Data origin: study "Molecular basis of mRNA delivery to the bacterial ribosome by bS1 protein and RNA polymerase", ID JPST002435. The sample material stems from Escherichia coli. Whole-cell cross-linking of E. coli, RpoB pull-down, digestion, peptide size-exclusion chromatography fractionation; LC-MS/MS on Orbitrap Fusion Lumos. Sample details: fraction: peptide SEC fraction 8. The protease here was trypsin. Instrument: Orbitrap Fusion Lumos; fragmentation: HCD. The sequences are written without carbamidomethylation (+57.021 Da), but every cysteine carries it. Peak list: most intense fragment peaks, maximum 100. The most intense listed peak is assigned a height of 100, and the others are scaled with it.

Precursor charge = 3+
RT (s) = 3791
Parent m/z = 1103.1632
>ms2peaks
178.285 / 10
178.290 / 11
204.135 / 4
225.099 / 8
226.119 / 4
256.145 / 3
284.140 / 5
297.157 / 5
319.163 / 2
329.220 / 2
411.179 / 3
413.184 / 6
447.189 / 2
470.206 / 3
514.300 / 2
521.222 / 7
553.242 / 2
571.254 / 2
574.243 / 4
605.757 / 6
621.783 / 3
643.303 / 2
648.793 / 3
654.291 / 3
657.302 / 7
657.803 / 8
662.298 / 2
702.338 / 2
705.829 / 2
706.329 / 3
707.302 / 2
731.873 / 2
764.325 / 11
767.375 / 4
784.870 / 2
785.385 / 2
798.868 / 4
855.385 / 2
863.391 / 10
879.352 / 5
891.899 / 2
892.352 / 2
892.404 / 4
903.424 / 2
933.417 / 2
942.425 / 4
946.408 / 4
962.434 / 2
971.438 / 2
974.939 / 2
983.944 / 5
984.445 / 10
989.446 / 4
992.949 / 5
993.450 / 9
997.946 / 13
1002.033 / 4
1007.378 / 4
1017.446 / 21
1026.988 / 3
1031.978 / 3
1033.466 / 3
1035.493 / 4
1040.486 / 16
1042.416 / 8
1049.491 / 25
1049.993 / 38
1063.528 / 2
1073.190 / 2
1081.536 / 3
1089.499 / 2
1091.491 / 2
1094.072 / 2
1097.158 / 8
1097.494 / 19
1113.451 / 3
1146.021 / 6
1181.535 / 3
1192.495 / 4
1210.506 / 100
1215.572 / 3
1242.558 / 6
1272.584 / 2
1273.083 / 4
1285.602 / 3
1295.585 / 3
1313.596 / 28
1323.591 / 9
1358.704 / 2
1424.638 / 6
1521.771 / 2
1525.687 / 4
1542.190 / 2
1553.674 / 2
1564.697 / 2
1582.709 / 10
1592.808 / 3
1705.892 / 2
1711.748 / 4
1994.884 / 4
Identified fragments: y11 at 1210.506 | b18++ isotope at 1049.993 | b11 at 1313.596 | b18++ at 1049.491 | b8 at 1017.446 | y20++ at 1097.494 | b18-H2O++ at 1040.486 | y18++ at 997.946 | y7 at 764.325 | b17-H2O++ isotope at 984.445 | y15 at 1582.709 | b14++ at 863.391 | b17++ isotope at 993.450 | y12 at 1323.591 | precursor-H2O+++ at 1097.158 | y9 at 1042.416 | b2 at 225.099 | b11++ isotope at 657.803 | y5 at 521.222 | b11++ at 657.302 | PWE internal at 413.184 | y21++ at 1146.021 | y11++ at 605.757 | b10 at 1242.558 | y13 at 1424.638 | y8 at 879.352 | b17-H2O++ at 983.944 | PW internal at 284.140 | APQ internal at 297.157 | b17++ at 992.949 | y11-H2O at 1192.495 | b13++ at 798.868 | b7 at 946.408 | y2 at 204.135 | y14 at 1525.687 | y18 at 1994.884 | b16++ at 942.425 | b22++ isotope at 1273.083 | y16 at 1711.748 | PQ internal at 226.119 | a8 at 989.446 | b4 at 574.243 | b10++ at 621.783 | y10 at 1113.451 | y19++ at 1033.466 | PWEG internal at 470.206 | b3 at 411.179 | b12++ isotope at 706.329 | a11 at 1285.602 | b11-NH3++ at 648.793 | y22++ at 1181.535 | b11-H2O at 1295.585 | PW-CO internal at 256.145 | y3 at 319.163 | PWEGT internal at 571.254 | b22++ at 1272.584 | y12++ at 662.298 | PAYD internal at 447.189 | b16-H2O++ at 933.417 | b12++ at 705.829 | y15-H2O at 1564.697 | b5 at 702.338 | y27++ at 1542.190 | y6 at 707.302 | b19-NH3++ at 1089.499 | b15++ at 891.899
Match: HSWYKDEAPQAPWEGTTIPAYDGWSDDGK
ID confidence: very strong, 99%
Modifications: none | Elemental formula: C150H203N37O49 | Calculated mass: 3306.4530 Da | Explained intensity: 84% | Cleavages seen: 24 of 28 | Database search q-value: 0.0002 | Protein match: Hydrogenase-2 large chain (hybC, P0ACE1) | Protein positions: 333-361 | Precursor neutral mass: 3306.468 Da